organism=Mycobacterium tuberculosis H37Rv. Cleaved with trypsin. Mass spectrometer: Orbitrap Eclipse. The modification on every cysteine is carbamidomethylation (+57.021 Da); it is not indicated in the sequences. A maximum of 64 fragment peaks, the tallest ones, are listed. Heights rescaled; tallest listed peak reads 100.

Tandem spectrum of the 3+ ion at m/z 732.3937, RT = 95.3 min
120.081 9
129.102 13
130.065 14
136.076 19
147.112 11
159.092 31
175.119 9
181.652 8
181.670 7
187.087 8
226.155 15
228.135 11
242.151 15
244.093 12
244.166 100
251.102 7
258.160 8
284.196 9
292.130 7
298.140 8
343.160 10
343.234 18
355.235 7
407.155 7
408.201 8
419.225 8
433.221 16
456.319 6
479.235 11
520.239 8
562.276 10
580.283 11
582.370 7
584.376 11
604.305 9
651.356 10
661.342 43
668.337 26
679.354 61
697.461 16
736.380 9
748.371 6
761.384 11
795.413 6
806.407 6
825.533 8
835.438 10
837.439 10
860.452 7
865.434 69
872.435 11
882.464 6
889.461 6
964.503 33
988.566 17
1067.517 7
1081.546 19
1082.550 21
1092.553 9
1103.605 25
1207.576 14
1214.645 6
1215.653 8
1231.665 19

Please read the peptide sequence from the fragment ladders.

The neutral mass of the precursor (m/z 732.3937, 3+) is 2194.159 Da.

y ions read from the C-terminal end; the starting point is water plus a proton (19.018):
y1 147.112: +128.094 = K
y2 244.166: +97.054 = P
y3 343.234: +99.068 = V
y4 456.319: +113.085 = L/I
y5 584.376: +128.057 = Q
y6 697.461: +113.085 = L/I
y7 825.533: +128.072 = Q
y9 1103.605: +278.072 = a gap that may be D + Y, or M + M(+15.99) (this step gives no order)
y10 1231.665: +128.060 = Q
Difference between MH+ and the last y ion: 963.50 = a gap of unknown composition

b series | from N-terminus | start H+ (1.007):
b? 408.201: +407.194 = a gap of unknown composition
b? 479.235: +71.034 = A
b? 580.283: +101.048 = T
b? 679.354: +99.071 = V
b? 865.434: +186.080 = W
b? 964.503: +99.069 = V
b? 1092.553: +128.050 = Q
b? 1207.576: +115.023 = D

From b 1207.576, y 825.533 and the neutral mass: 163.06 = Y

Combined: <gap 407.194>ATVWVQDYQLQLVPK. These steps give only the mass of each gap. Read L as L or I.

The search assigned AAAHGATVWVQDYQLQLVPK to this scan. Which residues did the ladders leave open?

The gap of 407.194 is AAAHG, calculated 407.192.
Its calculated mass is 2194.153 Da, and the precursor gives 2194.159.

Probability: 0.99
Ion assignments: y1-H2O at 129.102, immonium Y at 136.076, y1 at 147.112, immonium W at 159.092, y2-H2O at 226.155, VQ internal at 228.135, QL internal at 242.151, QD internal at 244.093, y2 at 244.166, YQ internal at 292.130, VQD internal at 343.160, y3 at 343.234, LQL internal at 355.235, QDY internal at 407.155, b5 at 408.201, b9²⁺ at 433.221, y4 at 456.319, b6 at 479.235, DYQL internal at 520.239, b7-H2O at 562.276, b7 at 580.283, y5 at 584.376, b12²⁺ at 604.305, a8 at 651.356, b8-H2O at 661.342, b8 at 679.354, y6 at 697.461, b15²⁺ at 806.407, y7 at 825.533, a9 at 837.439, b9 at 865.434, b10 at 964.503, y8 at 988.566, b11 at 1092.553, y9 at 1103.605, b12 at 1207.576, y10-NH3 at 1214.645, y10-NH3+i at 1215.653, y10 at 1231.665